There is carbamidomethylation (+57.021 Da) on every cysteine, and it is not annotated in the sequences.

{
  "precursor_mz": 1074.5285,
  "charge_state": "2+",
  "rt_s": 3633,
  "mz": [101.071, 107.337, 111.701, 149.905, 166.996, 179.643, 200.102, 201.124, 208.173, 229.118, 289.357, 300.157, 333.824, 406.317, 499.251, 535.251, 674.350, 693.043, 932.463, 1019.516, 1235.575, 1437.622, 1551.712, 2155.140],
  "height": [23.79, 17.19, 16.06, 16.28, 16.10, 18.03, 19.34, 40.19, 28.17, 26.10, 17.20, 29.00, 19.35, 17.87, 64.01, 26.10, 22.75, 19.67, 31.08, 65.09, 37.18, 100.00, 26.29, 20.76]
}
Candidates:
1) DLAQAVLSDSESGVQLSGSER [90%]
PTMs: none
Chemical formula: C87H146N26O37
Monoisotopic mass: 2147.0342 Da
Precursor mass error: +3.8 ppm
Matched intensity: 64%
Bonds covered: 8 of 20
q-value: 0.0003
Identified fragments: Imm-Q (101.071) | AQ internal (200.102) | a2+ (201.124) | b2+ (229.118) | b3+ (300.157) | b5+ (499.251) | y5+ (535.251) | y9+ (932.463) | y10+ (1019.516) | y12+ (1235.575) | y14+ (1437.622)

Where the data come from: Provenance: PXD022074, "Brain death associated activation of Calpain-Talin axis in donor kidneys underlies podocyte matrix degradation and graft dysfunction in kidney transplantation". Source species: Homo sapiens. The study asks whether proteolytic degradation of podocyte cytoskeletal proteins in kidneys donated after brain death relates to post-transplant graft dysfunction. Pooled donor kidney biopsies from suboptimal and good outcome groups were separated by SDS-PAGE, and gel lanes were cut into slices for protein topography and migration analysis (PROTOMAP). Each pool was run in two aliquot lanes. Sample details: run type: fraction series; material: kidney cortex biopsy, pooled; fraction: gel slice 05. Enzyme used for proteolysis: trypsin. Mass spectrometer: Q Exactive HF.